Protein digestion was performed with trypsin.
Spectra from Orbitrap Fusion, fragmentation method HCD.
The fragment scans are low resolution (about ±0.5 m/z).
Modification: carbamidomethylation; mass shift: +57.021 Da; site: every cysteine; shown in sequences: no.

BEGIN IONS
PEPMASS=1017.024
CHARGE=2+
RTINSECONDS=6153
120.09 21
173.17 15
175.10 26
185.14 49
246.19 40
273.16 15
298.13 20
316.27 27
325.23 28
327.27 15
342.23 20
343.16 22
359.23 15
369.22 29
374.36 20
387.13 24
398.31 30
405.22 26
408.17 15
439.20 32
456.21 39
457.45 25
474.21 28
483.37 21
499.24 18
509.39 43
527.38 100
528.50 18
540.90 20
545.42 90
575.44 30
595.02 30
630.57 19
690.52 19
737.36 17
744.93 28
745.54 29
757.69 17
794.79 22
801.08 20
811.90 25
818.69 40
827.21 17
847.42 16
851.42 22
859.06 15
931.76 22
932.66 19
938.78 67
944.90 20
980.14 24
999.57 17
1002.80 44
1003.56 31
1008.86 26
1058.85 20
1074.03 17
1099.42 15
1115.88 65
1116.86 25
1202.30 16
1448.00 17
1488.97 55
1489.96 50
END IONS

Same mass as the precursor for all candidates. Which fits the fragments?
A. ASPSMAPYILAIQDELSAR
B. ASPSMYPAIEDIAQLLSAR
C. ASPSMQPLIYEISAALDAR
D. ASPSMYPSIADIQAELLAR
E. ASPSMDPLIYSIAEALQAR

ASPSMAPYILAIQDELSAR, labeled A. Count the b and y ions that match: 13 for A, 5 for B, 7 for C, 6 for D and 5 for E.

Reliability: confident
Fragment ions: y1 (175.10), y2 (246.19), y3-NH3 (316.27), b4-H2O (325.23), b4 (343.16), b5-H2O (456.21), b5 (474.21), b6-H2O (527.38), b6-H2O isotope (528.50), b6 (545.42), y5 (575.44), y6 (690.52), y7 (818.69), y8 (931.76), y9 (1002.80), y10 (1115.88), y10 isotope (1116.86), y13 (1488.97), y13 isotope (1489.96)